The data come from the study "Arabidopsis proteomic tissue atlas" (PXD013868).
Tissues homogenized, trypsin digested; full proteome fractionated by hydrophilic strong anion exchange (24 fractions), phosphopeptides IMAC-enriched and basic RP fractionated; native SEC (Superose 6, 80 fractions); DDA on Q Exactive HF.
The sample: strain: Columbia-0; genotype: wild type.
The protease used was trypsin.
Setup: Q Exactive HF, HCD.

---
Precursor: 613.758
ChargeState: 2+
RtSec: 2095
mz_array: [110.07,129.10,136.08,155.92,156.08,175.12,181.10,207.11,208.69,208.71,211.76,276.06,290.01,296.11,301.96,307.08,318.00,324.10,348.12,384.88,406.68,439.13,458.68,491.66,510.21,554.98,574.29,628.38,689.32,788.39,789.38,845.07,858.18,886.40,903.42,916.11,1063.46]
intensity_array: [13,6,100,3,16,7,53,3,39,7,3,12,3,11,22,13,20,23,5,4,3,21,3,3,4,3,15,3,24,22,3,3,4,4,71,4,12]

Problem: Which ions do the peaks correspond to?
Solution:
136.08,imm. Y
175.12,y1
276.06,internal-C[Carbamidomethyl]D
296.11,a2
324.10,b2
439.13,b3
574.29,y5
689.32,y6
788.39,y7
886.40,y8-NH3
903.42,y8
1063.46,y9

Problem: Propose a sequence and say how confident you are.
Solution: YC[Carbamidomethyl]DVDENGVR
Confidence: 99%

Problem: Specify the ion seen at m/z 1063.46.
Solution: The peak at m/z 1063.46 is the ion y9, which here means the last 9 residues (CDVDENGVR), charge 1+.

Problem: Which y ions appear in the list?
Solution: y1, y5, y6, y7, y8 and y9.

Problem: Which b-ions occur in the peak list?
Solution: b2 and b3.

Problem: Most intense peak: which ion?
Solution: The peak at m/z 136.08 is imm. Y: the immonium ion of tyrosine.